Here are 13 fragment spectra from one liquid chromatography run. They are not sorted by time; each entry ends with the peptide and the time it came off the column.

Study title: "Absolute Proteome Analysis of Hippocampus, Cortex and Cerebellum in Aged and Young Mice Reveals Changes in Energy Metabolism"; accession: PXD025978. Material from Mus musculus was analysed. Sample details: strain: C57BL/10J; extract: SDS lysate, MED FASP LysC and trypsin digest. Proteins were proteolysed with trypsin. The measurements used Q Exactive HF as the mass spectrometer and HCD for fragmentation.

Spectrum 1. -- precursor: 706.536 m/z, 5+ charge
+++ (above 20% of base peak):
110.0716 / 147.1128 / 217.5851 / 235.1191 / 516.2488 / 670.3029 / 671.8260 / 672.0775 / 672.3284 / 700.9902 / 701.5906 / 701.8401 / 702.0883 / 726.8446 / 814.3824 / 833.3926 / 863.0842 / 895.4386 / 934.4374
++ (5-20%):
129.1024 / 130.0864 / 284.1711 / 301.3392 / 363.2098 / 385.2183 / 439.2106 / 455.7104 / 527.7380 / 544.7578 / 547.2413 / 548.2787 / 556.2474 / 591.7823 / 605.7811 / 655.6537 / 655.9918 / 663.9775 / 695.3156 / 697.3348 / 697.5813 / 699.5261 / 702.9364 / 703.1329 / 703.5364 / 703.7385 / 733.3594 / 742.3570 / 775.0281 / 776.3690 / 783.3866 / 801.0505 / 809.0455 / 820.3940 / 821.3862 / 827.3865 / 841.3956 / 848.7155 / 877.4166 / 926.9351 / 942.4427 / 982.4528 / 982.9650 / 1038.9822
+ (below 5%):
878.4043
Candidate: SRNETHGQGSGVEILENRPYTDGPGGSGQYTHK (0.99)
Peaks accounted for: {"immonium H": 110.0716, "y1-18": 129.1024, "y1-17": 130.0864, "y1": 147.1128, "y2": 284.1711, "y3": 385.2183, "y8^2": 439.2106, "b8^2": 455.7104, "y10^2": 516.2488, "b10^2": 527.7380, "y11^2": 544.7578, "b11-18^2": 547.2413, "y4": 548.2787, "b11^2": 556.2474, "b12^2": 605.7811, "b18^3": 655.6537, "b18^3+i": 655.9918, "b13^2": 670.3029, "prec-18^5": 702.9364, "prec-17^5": 703.1329, "b14^2": 726.8446, "y6": 733.3594, "b20^3": 742.3570, "b15^2": 783.3866, "b22^3": 814.3824, "y7": 820.3940, "b23^3": 833.3926, "y8": 877.4166, "y9": 934.4374, "y18^2": 982.4528, "y19^2": 1038.9822}
Retention time: 43.9 min

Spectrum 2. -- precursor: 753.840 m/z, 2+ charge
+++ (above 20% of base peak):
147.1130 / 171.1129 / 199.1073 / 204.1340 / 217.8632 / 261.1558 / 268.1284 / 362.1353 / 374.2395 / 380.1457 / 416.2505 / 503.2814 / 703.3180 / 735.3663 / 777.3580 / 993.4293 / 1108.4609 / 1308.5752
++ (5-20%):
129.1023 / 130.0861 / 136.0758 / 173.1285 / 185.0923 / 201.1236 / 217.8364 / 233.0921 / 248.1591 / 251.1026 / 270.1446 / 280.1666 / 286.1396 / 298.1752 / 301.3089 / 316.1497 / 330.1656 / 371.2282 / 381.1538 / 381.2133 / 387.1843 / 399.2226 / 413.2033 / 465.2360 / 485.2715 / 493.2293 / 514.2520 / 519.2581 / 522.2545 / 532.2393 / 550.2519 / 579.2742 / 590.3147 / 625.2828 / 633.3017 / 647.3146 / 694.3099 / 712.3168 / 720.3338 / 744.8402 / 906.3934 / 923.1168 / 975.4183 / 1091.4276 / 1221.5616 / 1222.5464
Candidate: TPSLDSEGSNCPATK (0.99)
Peaks accounted for: {"y1-18": 129.1023, "y1-17": 130.0861, "y1": 147.1130, "a2": 171.1129, "int(SL-28)": 173.1285, "int(PS)": 185.0923, "b2": 199.1073, "int(SL)": 201.1236, "y2": 248.1591, "b3-18": 268.1284, "int(PAT)": 270.1446, "int(PSL-18)": 280.1666, "b3": 286.1396, "int(PSL)": 298.1752, "int(SLD)": 316.1497, "a4": 371.2282, "b4-18": 381.2133, "b4": 399.2226, "int(PSLD)": 413.2033, "y4": 416.2505, "b5": 514.2520, "y5": 519.2581, "y6": 633.3017, "y14-18^2": 694.3099, "y14^2": 703.3180, "b7-18": 712.3168, "y7": 720.3338, "prec-18^2": 744.8402, "y8": 777.3580, "y9": 906.3934, "y10-18": 975.4183, "y10": 993.4293, "b11": 1091.4276, "y11": 1108.4609, "y13": 1308.5752}
Retention time: 37.3 min

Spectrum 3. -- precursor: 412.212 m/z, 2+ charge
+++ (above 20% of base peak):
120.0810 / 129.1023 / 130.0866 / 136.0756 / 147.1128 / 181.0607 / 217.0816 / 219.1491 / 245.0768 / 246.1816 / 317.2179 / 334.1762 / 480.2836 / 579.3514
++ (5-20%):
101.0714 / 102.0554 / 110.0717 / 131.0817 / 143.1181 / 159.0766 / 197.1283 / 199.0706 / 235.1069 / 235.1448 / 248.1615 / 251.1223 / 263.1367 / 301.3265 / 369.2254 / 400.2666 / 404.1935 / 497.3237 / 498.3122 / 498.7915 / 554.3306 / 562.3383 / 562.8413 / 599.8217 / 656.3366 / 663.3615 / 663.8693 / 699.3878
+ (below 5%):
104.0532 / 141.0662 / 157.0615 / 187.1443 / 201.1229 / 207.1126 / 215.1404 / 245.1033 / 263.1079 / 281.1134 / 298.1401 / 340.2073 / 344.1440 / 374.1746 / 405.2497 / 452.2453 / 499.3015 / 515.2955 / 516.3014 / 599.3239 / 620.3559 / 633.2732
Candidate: DEVYAVK (0.99)
Peaks accounted for: {"immonium E": 102.0554, "y1-18": 129.1023, "y1-17": 130.0866, "immonium Y": 136.0756, "y1": 147.1128, "a2": 217.0816, "b2": 245.0768, "y2": 246.1816, "y3": 317.2179, "int(VYA)": 334.1762, "b3": 344.1440, "y4": 480.2836, "y5": 579.3514}
Retention time: 31.6 min

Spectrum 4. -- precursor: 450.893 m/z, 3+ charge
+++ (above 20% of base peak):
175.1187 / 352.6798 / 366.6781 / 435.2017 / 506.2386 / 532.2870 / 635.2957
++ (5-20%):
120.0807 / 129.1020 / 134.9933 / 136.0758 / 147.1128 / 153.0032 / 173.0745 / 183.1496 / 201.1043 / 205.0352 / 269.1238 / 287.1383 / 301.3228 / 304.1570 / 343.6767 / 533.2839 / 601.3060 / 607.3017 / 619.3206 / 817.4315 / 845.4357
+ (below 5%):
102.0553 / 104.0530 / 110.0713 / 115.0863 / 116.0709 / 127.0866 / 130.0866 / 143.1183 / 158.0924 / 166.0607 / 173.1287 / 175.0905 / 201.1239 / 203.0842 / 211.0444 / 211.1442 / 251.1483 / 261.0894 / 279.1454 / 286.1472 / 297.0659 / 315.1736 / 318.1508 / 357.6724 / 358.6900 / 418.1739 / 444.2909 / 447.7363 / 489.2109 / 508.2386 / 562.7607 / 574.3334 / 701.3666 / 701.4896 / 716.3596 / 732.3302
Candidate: FRLDCPLAMER (0.99)
Peaks accounted for: {"immonium E": 102.0553, "immonium M": 104.0530, "immonium F": 120.0807, "y1-17": 158.0924, "int(AM-28)": 175.0905, "y1": 175.1187, "int(PL-28)": 183.1496, "int(AM)": 203.0842, "int(PL)": 211.1442, "int(ME)": 261.0894, "y2-18": 286.1472, "y2-17": 287.1383, "b5^2": 318.1508, "b6-18^2": 357.6724, "y6^2": 358.6900, "b6^2": 366.6781, "y3-17": 418.1739, "y3": 435.2017, "y4-17": 489.2109, "y4": 506.2386, "b4": 532.2870, "y5-18": 601.3060, "a5": 607.3017, "y5": 619.3206, "b5": 635.2957, "b7": 845.4357}
Retention time: 80.2 min

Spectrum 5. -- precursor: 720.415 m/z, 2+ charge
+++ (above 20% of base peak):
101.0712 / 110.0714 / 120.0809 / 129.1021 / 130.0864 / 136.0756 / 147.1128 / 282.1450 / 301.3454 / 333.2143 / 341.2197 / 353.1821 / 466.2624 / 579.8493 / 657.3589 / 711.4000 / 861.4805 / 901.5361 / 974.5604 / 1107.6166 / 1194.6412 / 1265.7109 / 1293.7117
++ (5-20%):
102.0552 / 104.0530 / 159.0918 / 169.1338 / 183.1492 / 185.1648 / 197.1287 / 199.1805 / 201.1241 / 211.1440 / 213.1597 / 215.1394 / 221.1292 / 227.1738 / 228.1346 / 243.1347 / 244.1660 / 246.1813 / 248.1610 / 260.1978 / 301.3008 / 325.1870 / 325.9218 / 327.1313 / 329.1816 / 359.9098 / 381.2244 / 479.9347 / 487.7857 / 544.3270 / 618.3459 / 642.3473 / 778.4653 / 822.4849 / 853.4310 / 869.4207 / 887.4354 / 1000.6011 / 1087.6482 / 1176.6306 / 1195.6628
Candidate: [Gln->pyro-Glu]-QGIALLSRVGESVK (0.99)
Peaks accounted for: {"immonium Q": 101.0712, "immonium E": 102.0552, "y1-18": 129.1021, "y1-17": 130.0864, "y1": 147.1128, "int(LL-28)": 199.1805, "int(LS)": 201.1241, "int(LL)": 227.1738, "y2": 246.1813, "b3": 282.1450, "a4": 325.1870, "y3": 333.2143, "b4": 353.1821, "b5": 466.2624, "y9^2": 487.7857, "y10^2": 544.3270, "y11^2": 579.8493, "y6": 618.3459, "b8": 822.4849, "y8": 861.4805, "y9": 974.5604, "y10": 1087.6482, "b11": 1107.6166, "b12-18": 1176.6306, "b12": 1194.6412, "b13": 1293.7117}
Retention time: 93.4 min

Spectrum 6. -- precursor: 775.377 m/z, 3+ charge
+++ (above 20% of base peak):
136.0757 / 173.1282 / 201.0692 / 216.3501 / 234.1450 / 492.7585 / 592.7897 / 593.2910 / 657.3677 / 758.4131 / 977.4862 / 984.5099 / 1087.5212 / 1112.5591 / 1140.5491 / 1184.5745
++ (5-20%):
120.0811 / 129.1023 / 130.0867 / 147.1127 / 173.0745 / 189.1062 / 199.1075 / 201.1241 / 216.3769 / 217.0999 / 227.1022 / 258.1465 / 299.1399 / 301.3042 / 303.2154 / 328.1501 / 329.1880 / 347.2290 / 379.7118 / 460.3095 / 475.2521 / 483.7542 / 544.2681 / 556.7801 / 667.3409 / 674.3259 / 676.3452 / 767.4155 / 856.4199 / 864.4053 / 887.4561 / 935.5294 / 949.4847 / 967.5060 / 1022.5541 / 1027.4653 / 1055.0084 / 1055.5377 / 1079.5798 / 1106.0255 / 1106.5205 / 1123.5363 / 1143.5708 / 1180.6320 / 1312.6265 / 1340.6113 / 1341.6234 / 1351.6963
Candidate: ICEGFRASLYPCPETPQERK (0.99)
Peaks accounted for: {"immonium F": 120.0811, "y1-18": 129.1023, "y1-17": 130.0867, "immonium Y": 136.0757, "y1": 147.1127, "int(PC-28)": 173.0745, "int(SL-28)": 173.1282, "a2": 189.1062, "int(TP)": 199.1075, "int(PC)": 201.0692, "int(SL)": 201.1241, "b2": 217.0999, "int(PE)": 227.1022, "y2": 303.2154, "int(PET)": 328.1501, "y5^2": 329.1880, "y6^2": 379.7118, "y8-18^2": 483.7542, "y8^2": 492.7585, "y9^2": 544.2681, "y10^2": 592.7897, "y10^2+i": 593.2910, "y5": 657.3677, "y11^2": 674.3259, "y6": 758.4131, "b8": 864.4053, "y7": 887.4561, "b9": 977.4862, "y8": 984.5099, "y9": 1087.5212, "y19^2": 1106.0255, "y19^2+i": 1106.5205, "a10": 1112.5591, "b10": 1140.5491, "y10": 1184.5745, "b12": 1340.6113, "b12+i": 1341.6234}
Retention time: 64.2 min

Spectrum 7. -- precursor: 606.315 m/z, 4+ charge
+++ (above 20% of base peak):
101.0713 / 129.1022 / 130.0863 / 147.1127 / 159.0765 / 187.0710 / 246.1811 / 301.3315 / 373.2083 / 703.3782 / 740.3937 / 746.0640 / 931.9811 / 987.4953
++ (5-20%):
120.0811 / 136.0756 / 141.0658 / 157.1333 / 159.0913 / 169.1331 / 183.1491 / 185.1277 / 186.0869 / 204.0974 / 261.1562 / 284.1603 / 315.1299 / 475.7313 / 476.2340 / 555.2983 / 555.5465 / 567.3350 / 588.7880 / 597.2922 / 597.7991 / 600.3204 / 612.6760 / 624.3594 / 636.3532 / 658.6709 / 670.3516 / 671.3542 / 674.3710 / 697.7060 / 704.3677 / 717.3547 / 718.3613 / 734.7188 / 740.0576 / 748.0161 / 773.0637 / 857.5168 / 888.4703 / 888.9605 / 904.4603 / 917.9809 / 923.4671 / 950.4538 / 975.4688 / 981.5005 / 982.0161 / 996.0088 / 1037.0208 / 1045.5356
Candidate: DAQSNAARDFVNYLVRINEVK (0.99)
Peaks accounted for: {"immonium Q": 101.0713, "immonium F": 120.0811, "y1-18": 129.1022, "y1-17": 130.0863, "immonium Y": 136.0756, "y1": 147.1127, "a2": 159.0765, "int(NA)": 186.0869, "b2": 187.0710, "y2": 246.1811, "b3": 315.1299, "y9^2": 567.3350, "y15^3": 612.6760, "y10^2": 624.3594, "y16^3": 636.3532, "y17^3": 674.3710, "y18^3": 703.3782, "y19^3": 746.0640, "y7": 857.5168}
Retention time: 103.3 min

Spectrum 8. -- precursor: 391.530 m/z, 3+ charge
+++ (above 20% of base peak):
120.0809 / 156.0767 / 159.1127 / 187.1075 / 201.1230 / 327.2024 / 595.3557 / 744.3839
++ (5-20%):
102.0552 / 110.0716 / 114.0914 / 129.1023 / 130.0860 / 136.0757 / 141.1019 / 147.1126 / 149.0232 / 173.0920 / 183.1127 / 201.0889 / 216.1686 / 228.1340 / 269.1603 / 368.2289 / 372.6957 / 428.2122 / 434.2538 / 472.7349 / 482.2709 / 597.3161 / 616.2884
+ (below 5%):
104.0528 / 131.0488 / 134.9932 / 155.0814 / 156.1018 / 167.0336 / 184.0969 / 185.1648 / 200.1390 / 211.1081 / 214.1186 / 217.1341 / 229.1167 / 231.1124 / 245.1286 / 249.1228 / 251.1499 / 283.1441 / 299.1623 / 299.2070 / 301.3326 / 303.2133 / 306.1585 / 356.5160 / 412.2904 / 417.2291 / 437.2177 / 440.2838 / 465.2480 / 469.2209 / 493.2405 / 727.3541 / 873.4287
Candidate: DLAEFYMRK (0.99)
Peaks accounted for: {"immonium E": 102.0552, "immonium M": 104.0528, "immonium F": 120.0809, "y1-18": 129.1023, "y1-17": 130.0860, "immonium Y": 136.0757, "y1": 147.1126, "a2": 201.1230, "b2-18": 211.1081, "b2": 229.1167, "y4^2": 299.1623, "y2": 303.2133, "y5^2": 372.6957, "y3-17": 417.2291, "y6-18^2": 428.2122, "y3": 434.2538, "y6^2": 437.2177, "y7^2": 472.7349, "y4": 597.3161, "y5-17": 727.3541, "y5": 744.3839, "y6": 873.4287}
Retention time: 61.5 min

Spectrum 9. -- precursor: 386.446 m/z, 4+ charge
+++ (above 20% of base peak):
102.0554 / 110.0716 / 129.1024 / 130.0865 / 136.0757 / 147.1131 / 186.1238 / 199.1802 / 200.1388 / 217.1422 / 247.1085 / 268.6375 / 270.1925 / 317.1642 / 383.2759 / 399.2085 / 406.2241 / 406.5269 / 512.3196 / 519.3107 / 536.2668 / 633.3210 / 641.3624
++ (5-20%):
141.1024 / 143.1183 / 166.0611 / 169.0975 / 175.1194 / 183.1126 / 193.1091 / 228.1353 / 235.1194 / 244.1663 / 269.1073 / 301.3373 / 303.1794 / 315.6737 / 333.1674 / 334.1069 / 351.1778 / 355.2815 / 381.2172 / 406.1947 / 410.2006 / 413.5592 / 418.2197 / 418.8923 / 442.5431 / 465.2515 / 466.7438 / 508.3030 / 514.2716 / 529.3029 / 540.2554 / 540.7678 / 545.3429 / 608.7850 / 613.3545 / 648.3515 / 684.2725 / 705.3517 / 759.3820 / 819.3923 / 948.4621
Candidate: LNVHMDSIPHHRS (0.99)
Peaks accounted for: {"immonium H": 110.0716, "a2": 200.1388, "b2": 228.1353, "y4^2": 268.6375, "y5^2": 317.1642, "int(MDS)": 334.1069, "int(NVH)": 351.1778, "y3": 399.2085, "y10^3": 406.1947, "y10^3+i": 406.5269, "y4": 536.2668, "y9^2": 540.2554, "y10^2": 608.7850, "y5": 633.3210, "y8": 948.4621}
Further peaks fit a co-eluting peptide: RIIEEICRK (3+, m/z 387.23): y1 147.1131, b2 270.1925, b3 383.2759, y3 406.2241, b4 512.3196, b5 641.3624, y5 648.3515
Retention time: 31.9 min

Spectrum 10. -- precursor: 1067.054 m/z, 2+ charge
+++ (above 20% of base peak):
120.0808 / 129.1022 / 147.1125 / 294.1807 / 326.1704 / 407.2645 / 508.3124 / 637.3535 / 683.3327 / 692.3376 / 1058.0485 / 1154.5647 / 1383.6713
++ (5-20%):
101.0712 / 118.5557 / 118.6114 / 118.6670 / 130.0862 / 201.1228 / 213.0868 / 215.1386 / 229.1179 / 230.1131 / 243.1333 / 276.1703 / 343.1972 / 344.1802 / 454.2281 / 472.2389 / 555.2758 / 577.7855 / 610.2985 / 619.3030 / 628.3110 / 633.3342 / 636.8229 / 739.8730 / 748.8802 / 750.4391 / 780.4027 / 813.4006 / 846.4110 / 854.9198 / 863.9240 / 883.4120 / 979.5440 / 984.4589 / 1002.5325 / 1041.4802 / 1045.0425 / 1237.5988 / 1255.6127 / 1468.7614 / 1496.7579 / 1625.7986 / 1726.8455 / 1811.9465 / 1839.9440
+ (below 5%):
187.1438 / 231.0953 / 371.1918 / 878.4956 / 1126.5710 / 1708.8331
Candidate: EVFTRFCTGLTQIETLFK (0.99)
Peaks accounted for: {"immonium Q": 101.0712, "immonium F": 120.0808, "y1-18": 129.1022, "y1-17": 130.0862, "y1": 147.1125, "int(LT-28)": 187.1438, "a2": 201.1228, "int(ET-18)": 213.0868, "int(LT)": 215.1386, "b2": 229.1179, "int(TQ)": 230.1131, "int(ET)": 231.0953, "int(IE)": 243.1333, "y2-18": 276.1703, "y2": 294.1807, "int(IET-18)": 326.1704, "int(LTQ)": 343.1972, "int(IET)": 344.1802, "int(QIE)": 371.1918, "y3": 407.2645, "int(TQIE)": 472.2389, "y4": 508.3124, "b10^2": 577.7855, "b11-18^2": 619.3030, "b11^2": 628.3110, "b5": 633.3342, "y5": 637.3535, "b12-18^2": 683.3327, "b12^2": 692.3376, "b13-18^2": 739.8730, "b13^2": 748.8802, "y6": 750.4391, "b6": 780.4027, "b14^2": 813.4006, "b15-18^2": 854.9198, "b15^2": 863.9240, "y7": 878.4956, "b7": 883.4120, "y8": 979.5440, "b8": 984.4589, "y17^2": 1002.5325, "b9": 1041.4802, "prec-18^2": 1058.0485, "a10": 1126.5710, "b10": 1154.5647, "b11-18": 1237.5988, "b11": 1255.6127, "b12": 1383.6713, "a13": 1468.7614, "b13": 1496.7579, "b14": 1625.7986, "b15-18": 1708.8331, "b15": 1726.8455, "b16": 1839.9440}
Retention time: 105.0 min

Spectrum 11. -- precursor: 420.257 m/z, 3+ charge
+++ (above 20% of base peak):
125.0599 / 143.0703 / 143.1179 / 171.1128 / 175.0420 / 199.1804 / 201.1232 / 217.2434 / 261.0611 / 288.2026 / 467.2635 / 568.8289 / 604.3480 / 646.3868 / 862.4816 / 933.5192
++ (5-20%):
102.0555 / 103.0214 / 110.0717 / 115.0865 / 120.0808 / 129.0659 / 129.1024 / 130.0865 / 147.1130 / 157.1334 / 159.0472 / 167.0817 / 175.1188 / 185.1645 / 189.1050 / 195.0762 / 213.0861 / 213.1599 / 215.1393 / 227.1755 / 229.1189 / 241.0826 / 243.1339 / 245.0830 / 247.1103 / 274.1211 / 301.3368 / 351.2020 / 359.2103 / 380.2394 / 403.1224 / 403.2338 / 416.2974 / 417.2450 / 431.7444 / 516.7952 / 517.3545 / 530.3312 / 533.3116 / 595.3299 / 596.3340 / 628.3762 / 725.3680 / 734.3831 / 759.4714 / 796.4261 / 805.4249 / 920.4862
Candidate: IIVACIETLRK (0.99)
Peaks accounted for: {"immonium E": 102.0555, "y1-18": 129.1024, "y1-17": 130.0865, "y1": 147.1130, "a2": 199.1804, "b2": 227.1755, "int(VAC)": 274.1211, "y6^2": 380.2394, "y3": 416.2974, "y7^2": 431.7444, "y8^2": 467.2635, "y9^2": 516.7952, "y5-18": 628.3762, "y5": 646.3868, "y6": 759.4714, "y7": 862.4816, "y8": 933.5192}
Retention time: 69.8 min

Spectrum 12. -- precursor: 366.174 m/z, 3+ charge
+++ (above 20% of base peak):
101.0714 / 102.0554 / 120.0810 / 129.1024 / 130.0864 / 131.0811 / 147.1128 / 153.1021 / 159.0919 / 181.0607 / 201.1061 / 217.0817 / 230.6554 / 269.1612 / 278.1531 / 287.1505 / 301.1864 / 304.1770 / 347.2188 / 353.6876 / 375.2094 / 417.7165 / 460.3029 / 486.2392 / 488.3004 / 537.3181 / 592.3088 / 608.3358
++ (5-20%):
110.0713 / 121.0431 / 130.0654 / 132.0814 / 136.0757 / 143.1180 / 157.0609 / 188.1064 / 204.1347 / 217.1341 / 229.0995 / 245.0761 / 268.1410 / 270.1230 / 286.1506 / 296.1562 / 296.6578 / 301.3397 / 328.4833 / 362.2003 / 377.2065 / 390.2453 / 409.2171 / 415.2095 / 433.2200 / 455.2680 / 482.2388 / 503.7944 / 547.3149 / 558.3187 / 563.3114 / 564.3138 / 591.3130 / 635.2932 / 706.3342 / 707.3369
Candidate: DEEWFRSK (0.99)
Peaks accounted for: {"immonium E": 102.0554, "immonium F": 120.0810, "y1-18": 129.1024, "y1-17": 130.0864, "y1": 147.1128, "immonium W": 159.0919, "a2": 217.0817, "b2": 245.0761, "y4^2": 269.1612, "y5-17^2": 353.6876, "y5^2": 362.2003, "y3": 390.2453, "y6-18^2": 417.7165, "y7-18^2": 482.2388, "y4": 537.3181}
Retention time: 42.1 min

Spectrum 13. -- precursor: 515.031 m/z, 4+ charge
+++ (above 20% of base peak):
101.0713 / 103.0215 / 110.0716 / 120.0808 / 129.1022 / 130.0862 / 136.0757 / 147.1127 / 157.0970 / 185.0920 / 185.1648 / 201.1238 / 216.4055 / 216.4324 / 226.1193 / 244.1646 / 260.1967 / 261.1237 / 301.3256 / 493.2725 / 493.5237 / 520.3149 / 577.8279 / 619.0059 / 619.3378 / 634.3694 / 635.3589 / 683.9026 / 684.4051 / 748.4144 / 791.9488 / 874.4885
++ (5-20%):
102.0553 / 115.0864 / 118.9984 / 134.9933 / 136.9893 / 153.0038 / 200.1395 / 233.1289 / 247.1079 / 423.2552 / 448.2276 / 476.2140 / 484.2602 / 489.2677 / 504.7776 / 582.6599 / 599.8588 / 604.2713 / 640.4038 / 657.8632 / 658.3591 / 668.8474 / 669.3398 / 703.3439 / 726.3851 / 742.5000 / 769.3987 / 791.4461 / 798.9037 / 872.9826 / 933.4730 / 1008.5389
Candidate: SPQYSQVIHRLPMPYLK (0.99)
Peaks accounted for: {"immonium Q": 101.0713, "immonium H": 110.0716, "y1-18": 129.1022, "y1-17": 130.0862, "immonium Y": 136.0757, "y1": 147.1127, "a2": 157.0970, "b2": 185.0920, "int(PQ)": 226.1193, "int(PY-28)": 233.1289, "y2": 260.1967, "int(PY)": 261.1237, "y3": 423.2552, "b4": 476.2140, "y16^4": 493.2725, "y16^4+i": 493.5237, "y4": 520.3149, "y9^2": 577.8279, "int(PQYSQ)": 604.2713, "y10^2": 634.3694, "y11^2": 683.9026, "y11^2+i": 684.4051, "int(PQYSQV)": 703.3439, "b13^2": 769.3987, "y13^2": 791.4461, "y13^2+i": 791.9488, "y14^2": 872.9826}
Retention time: 79.1 min